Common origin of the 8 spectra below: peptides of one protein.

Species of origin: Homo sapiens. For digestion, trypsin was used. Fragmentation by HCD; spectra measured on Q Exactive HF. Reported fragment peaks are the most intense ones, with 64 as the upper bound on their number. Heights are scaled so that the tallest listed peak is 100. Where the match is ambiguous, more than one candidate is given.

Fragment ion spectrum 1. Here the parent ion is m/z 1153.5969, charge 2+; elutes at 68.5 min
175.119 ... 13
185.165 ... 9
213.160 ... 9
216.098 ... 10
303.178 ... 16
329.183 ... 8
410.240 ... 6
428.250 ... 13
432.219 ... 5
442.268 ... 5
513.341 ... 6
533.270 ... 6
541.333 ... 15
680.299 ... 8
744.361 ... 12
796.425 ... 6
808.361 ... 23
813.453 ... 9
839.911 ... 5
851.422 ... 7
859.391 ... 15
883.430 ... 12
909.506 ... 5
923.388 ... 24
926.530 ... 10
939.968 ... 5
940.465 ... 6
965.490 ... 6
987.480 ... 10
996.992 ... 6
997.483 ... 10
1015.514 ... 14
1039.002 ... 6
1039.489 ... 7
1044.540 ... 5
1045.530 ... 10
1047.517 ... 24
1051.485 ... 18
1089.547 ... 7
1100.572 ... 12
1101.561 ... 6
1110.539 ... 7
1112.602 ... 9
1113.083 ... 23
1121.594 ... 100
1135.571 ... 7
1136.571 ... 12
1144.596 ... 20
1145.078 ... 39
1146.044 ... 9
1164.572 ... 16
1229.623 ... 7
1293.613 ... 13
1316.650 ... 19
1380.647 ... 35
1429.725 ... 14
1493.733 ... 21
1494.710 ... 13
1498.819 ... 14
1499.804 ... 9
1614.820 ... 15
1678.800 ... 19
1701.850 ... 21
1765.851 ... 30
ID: LVTNLSGQLSELKDQM[Oxidation]TEQR
Confidence: 0.99
Interpreted peaks:
  175.119 y1
  303.178 y2
  432.219 y3
  533.270 y4
  680.299 y5
  808.361 y6
  923.388 y7
  1051.485 y8
  1164.572 y9
  1293.613 y10
  1380.647 y11
  1493.733 y12
  1678.800 y14
  839.911 y14 2+
  1765.851 y15
  883.430 y15 2+
  939.968 y16 2+
  996.992 y17 2+
  1047.517 y18 2+
  213.160 b2
  428.250 b4
  541.333 b5
  813.453 b8
  926.530 b9
  1498.819 b14
  744.361 y6-CH4SO
  859.391 y7-CH4SO
  1100.572 y9-CH4SO
  1229.623 y10-CH4SO
  1316.650 y11-CH4SO
  1429.725 y12-CH4SO
  1614.820 y14-CH4SO
  1701.850 y15-CH4SO
  851.422 y15-CH4SO 2+
  1015.514 y18-CH4SO 2+
  1039.002 y18-NH3 2+
  410.240 b4-H2O
  796.425 b8-NH3
  909.506 b9-NH3
  185.165 a2
  513.341 a5
  1121.594 parent-CH4SO 2+
  1144.596 parent-H2O 2+
  1145.078 parent-NH3 2+
  216.098 int(TN)
  329.183 int(TNL)
  940.465 y16 2+ 13C

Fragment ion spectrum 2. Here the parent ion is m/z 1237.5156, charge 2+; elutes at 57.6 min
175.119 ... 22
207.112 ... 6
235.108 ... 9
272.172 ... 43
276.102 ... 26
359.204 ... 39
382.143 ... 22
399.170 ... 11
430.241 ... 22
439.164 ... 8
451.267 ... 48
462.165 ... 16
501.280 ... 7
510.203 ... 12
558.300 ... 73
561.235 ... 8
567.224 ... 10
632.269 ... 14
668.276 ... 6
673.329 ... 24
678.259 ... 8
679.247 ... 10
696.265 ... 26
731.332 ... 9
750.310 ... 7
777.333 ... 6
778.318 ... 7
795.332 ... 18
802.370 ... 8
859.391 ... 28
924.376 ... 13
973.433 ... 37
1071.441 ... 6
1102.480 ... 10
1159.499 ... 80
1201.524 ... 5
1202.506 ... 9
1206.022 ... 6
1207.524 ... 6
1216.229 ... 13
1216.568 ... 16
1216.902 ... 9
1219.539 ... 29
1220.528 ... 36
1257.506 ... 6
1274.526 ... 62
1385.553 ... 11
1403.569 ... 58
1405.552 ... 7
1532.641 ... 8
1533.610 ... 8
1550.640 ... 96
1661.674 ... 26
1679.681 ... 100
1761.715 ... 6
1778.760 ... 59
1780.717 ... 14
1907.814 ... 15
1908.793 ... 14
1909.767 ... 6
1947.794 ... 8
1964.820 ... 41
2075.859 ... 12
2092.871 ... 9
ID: AYM[Oxidation]QGEVEFEDGENGEDGAASPR
Confidence: 0.99
Interpreted peaks:
  175.119 y1
  272.172 y2
  359.204 y3
  430.241 y4
  501.280 y5
  558.300 y6
  673.329 y7
  802.370 y8
  859.391 y9
  973.433 y10
  1102.480 y11
  1159.499 y12
  1274.526 y13
  1403.569 y14
  1550.640 y15
  1679.681 y16
  1778.760 y17
  1964.820 y19
  2092.871 y20
  235.108 b2
  382.143 b3
  510.203 b4
  567.224 b5
  696.265 b6
  795.332 b7
  924.376 b8
  1071.441 b9
  1257.506 y13-NH3
  1385.553 y14-H2O
  1533.610 y15-NH3
  1661.674 y16-H2O
  1761.715 y17-NH3
  1947.794 y19-NH3
  2075.859 y20-NH3
  632.269 b6-CH4SO
  678.259 b6-H2O
  679.247 b6-NH3
  731.332 b7-CH4SO
  207.112 a2
  668.276 a6
  276.102 int(M[Oxidation]Q)
  439.164 int(YM[Oxidation]Q)
  462.165 int(M[Oxidation]QGE)

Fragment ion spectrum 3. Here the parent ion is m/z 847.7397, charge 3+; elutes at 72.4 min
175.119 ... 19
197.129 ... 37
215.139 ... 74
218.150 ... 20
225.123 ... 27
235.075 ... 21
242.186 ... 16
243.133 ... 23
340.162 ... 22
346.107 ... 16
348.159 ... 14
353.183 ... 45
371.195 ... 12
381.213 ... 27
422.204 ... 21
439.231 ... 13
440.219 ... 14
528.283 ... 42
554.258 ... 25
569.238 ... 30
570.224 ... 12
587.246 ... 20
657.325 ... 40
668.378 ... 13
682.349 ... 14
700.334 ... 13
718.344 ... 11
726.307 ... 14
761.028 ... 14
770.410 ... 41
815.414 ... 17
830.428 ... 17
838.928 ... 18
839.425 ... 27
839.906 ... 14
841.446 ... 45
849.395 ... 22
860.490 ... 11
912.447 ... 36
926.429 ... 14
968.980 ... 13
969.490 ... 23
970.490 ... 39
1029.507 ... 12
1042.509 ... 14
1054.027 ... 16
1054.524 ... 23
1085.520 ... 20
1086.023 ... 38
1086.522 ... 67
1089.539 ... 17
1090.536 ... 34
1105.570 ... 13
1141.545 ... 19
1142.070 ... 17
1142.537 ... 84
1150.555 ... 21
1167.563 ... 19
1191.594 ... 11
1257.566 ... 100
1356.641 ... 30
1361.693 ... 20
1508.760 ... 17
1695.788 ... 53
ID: ELQSM[Oxidation]LKPGGQVDGDEALEFYAK
Confidence: 0.90
Interpreted peaks:
  218.150 y2
  381.213 y3
  528.283 y4
  657.325 y5
  770.410 y6
  841.446 y7
  970.490 y8
  1085.520 y9
  1142.537 y10
  1257.566 y11
  1356.641 y12
  1695.788 y16
  912.447 y17 2+
  968.980 y18 2+
  1042.509 y19 2+
  1086.023 y20 2+
  243.133 b2
  371.195 b3
  718.344 b6
  1054.027 y20-CH4SO 2+
  1141.545 y21-NH3 2+
  225.123 b2-H2O
  353.183 b3-H2O
  440.219 b4-H2O
  587.246 b5-H2O
  215.139 a2
  235.075 int(SM[Oxidation])
  242.186 int(LK)
  340.162 int(PGGQ)
  348.159 int(SM[Oxidation]L)
  439.231 int(PGGQV)
  554.258 int(PGGQVD)
  1054.524 y20-CH4SO 2+ 13C
  1086.522 y20 2+ 13C

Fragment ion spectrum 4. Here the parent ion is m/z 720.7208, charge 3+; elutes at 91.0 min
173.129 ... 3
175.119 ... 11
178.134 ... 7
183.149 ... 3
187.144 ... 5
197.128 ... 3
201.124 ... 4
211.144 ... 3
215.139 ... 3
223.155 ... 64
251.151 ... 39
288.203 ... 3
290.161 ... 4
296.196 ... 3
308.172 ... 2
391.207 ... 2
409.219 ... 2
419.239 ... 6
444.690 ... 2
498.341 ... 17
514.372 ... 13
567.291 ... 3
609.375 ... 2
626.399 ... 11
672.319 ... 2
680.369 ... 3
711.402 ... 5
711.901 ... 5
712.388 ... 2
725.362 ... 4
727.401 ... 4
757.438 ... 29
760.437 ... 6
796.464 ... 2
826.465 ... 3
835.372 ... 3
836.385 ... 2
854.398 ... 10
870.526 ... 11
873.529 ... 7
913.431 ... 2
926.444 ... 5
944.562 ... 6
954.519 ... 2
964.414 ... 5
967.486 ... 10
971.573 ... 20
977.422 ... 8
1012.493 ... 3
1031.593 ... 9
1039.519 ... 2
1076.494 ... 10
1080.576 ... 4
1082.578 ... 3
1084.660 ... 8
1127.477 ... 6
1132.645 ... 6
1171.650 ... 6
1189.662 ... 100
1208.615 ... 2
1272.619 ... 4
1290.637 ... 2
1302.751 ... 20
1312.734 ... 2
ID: AKDDLEM[Oxidation]SAVITIMQPILR
Confidence: 0.99
Interpreted peaks:
  175.119 y1
  288.203 y2
  498.341 y4
  626.399 y5
  757.438 y6
  870.526 y7
  971.573 y8
  1084.660 y9
  672.319 b6
  977.422 b9
  1076.494 b10
  1290.637 b12
  609.375 y5-NH3
  444.690 b8-H2O 2+
  913.431 b9-CH4SO
  1012.493 b10-CH4SO
  1272.619 b12-H2O
  1080.576 parent 2+

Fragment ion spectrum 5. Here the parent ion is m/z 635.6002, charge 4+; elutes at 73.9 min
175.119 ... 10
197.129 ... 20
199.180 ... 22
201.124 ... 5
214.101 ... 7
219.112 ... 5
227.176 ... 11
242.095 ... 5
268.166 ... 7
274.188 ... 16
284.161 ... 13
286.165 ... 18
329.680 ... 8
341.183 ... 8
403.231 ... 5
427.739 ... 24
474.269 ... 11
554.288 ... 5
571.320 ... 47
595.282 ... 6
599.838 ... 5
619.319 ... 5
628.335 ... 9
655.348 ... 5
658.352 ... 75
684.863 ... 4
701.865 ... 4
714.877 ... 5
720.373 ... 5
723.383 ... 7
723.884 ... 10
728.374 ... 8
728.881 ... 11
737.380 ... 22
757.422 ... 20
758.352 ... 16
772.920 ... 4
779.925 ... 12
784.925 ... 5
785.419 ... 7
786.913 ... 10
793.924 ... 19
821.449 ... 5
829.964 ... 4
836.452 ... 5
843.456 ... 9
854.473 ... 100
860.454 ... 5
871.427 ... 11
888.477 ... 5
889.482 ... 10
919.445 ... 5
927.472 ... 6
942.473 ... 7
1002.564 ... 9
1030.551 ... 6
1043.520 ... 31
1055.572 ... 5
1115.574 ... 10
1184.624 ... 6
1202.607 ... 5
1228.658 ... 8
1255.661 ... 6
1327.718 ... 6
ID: IGTSPVKEDKEAFAIVPVSPAEVR
Confidence: 0.99
Interpreted peaks:
  175.119 y1
  274.188 y2
  403.231 y3
  474.269 y4
  571.320 y5
  286.165 y5 2+
  658.352 y6
  329.680 y6 2+
  757.422 y7
  854.473 y8
  427.739 y8 2+
  927.472 b9
  1055.572 b10
  1184.624 b11
  1255.661 b12
  628.335 b12 2+
  701.865 b13 2+
  737.380 b14 2+
  793.924 b15 2+
  843.456 b16 2+
  554.288 y5-NH3
  836.452 y8-H2O
  341.183 b4-H2O
  619.319 b12-H2O 2+
  728.374 b14-H2O 2+
  728.881 b14-NH3 2+
  784.925 b15-H2O 2+
  785.419 b15-NH3 2+
  197.129 int(PV)
  219.112 int(AF)
  284.161 int(SPV)

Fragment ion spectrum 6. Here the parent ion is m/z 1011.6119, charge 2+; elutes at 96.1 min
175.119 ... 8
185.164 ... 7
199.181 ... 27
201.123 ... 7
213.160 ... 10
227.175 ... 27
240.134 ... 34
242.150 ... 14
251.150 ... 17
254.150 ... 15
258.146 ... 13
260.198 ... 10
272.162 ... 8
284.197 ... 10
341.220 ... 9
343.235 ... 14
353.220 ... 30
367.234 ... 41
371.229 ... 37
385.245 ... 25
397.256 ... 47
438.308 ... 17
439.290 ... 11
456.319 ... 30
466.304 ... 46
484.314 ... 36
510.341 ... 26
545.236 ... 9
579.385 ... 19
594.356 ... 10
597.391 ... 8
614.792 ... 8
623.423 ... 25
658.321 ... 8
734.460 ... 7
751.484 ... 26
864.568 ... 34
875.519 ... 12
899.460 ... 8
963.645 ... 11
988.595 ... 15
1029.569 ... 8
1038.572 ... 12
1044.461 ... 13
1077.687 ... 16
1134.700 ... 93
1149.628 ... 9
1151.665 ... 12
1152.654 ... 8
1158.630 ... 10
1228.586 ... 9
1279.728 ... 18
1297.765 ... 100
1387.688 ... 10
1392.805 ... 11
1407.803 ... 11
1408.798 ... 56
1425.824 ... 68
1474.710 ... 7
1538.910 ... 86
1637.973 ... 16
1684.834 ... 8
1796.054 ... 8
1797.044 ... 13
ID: LLGTVIQYGNVIQLLHLK
Confidence: 0.99
Interpreted peaks:
  260.198 y2
  397.256 y3
  510.341 y4
  623.423 y5
  751.484 y6
  864.568 y7
  963.645 y8
  1077.687 y9
  1134.700 y10
  1297.765 y11
  1425.824 y12
  1538.910 y13
  1637.973 y14
  1796.054 y16
  227.175 b2
  284.197 b3
  385.245 b4
  484.314 b5
  597.391 b6
  734.460 y6-NH3
  1408.798 y12-NH3
  367.234 b4-H2O
  466.304 b5-H2O
  579.385 b6-H2O
  199.181 a2
  456.319 a5
  185.164 int(VI-CO)
  201.123 int(TV)
  213.160 int(VI)
  240.134 int(GTV-H2O)
  242.150 int(IQ)
  251.150 int(LH)
  254.150 int(LGT-H2O)
  258.146 int(GTV)
  272.162 int(LGT)
  341.220 int(VIQ)
  371.229 int(LGTV)
  1797.044 y16 13C

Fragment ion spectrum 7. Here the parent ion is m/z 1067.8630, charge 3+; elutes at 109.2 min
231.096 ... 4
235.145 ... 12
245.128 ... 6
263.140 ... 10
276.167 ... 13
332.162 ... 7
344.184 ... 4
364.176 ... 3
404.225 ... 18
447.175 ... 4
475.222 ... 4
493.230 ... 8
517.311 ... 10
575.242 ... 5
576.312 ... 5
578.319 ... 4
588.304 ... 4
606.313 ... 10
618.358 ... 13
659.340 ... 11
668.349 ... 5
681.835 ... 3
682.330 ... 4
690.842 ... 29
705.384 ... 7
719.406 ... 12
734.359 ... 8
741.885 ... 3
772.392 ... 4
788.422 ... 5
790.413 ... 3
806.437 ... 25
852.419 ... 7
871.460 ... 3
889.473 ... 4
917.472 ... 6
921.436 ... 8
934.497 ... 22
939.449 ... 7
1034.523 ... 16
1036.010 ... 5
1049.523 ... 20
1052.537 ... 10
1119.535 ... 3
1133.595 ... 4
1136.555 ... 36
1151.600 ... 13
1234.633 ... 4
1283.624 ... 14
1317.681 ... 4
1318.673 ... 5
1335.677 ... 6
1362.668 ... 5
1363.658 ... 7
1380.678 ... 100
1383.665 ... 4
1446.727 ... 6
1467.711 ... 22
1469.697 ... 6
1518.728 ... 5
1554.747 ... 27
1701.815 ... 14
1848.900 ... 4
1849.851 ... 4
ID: YVTEIVM[Oxidation]SIVTTFFSSPFSDQSTTLQTR
Confidence: 0.99
Interpreted peaks:
  276.167 y2
  404.225 y3
  517.311 y4
  618.358 y5
  719.406 y6
  806.437 y7
  934.497 y8
  1049.523 y9
  1136.555 y10
  1283.624 y11
  1380.678 y12
  690.842 y12 2+
  1467.711 y13
  734.359 y13 2+
  1554.747 y14
  1701.815 y15
  263.140 b2
  493.230 b4
  606.313 b5
  705.384 b6
  852.419 b7
  939.449 b8
  1052.537 b9
  1151.600 b10
  788.422 y7-H2O
  917.472 y8-NH3
  1119.535 y10-NH3
  1362.668 y12-H2O
  1363.658 y12-NH3
  681.835 y12-H2O 2+
  682.330 y12-NH3 2+
  245.128 b2-H2O
  475.222 b4-H2O
  588.304 b5-H2O
  921.436 b8-H2O
  1034.523 b9-H2O
  1133.595 b10-H2O
  1234.633 b11-H2O
  1335.677 b12-H2O
  235.145 a2
  578.319 a5
  231.096 int(TE)
  332.162 int(SPF)
  344.184 int(TEI)

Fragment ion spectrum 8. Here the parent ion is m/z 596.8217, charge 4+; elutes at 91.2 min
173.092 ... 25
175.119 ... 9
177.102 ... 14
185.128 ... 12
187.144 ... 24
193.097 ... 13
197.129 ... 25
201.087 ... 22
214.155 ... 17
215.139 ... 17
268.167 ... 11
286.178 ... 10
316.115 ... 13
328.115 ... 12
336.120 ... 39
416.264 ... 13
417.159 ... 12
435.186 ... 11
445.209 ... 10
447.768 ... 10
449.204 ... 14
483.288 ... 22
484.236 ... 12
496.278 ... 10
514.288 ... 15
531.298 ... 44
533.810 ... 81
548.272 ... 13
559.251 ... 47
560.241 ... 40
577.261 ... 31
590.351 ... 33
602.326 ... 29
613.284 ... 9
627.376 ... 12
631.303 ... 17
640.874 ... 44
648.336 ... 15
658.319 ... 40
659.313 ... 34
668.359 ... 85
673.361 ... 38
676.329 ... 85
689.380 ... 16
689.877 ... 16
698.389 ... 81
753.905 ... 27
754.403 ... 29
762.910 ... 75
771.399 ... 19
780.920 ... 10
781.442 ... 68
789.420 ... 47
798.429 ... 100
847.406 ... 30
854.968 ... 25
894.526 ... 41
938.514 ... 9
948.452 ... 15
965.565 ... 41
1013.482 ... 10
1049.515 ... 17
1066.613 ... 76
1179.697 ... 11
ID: QIGYDVLAEDTITALLHNNRK
Confidence: 0.99
Interpreted peaks:
  531.298 y4
  668.359 y5
  781.442 y6
  894.526 y7
  447.768 y7 2+
  965.565 y8
  483.288 y8 2+
  1066.613 y9
  533.810 y9 2+
  1179.697 y10
  590.351 y10 2+
  640.874 y11 2+
  698.389 y12 2+
  762.910 y13 2+
  798.429 y14 2+
  854.968 y15 2+
  577.261 b5
  676.329 b6
  789.420 b7
  689.380 y12-H2O 2+
  689.877 y12-NH3 2+
  753.905 y13-H2O 2+
  754.403 y13-NH3 2+
  445.209 b4-NH3
  559.251 b5-H2O
  658.319 b6-H2O
  771.399 b7-H2O
  214.155 a2
  648.336 a6
  173.092 int(TA)
  185.128 int(LA)
  187.144 int(TI-CO)
  197.129 int(TI-H2O)
  201.087 int(AE)
  215.139 int(TI)
  268.167 int(ITA-H2O)
  286.178 int(ITA)
  316.115 int(AED)
  336.120 int(GYD)
  417.159 int(AEDT)
  435.186 int(GYDV)
  449.204 int(IGYD)

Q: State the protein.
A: Inositol 1,4,5-trisphosphate-gated calcium channel ITPR1 (ITPR1, Q14643).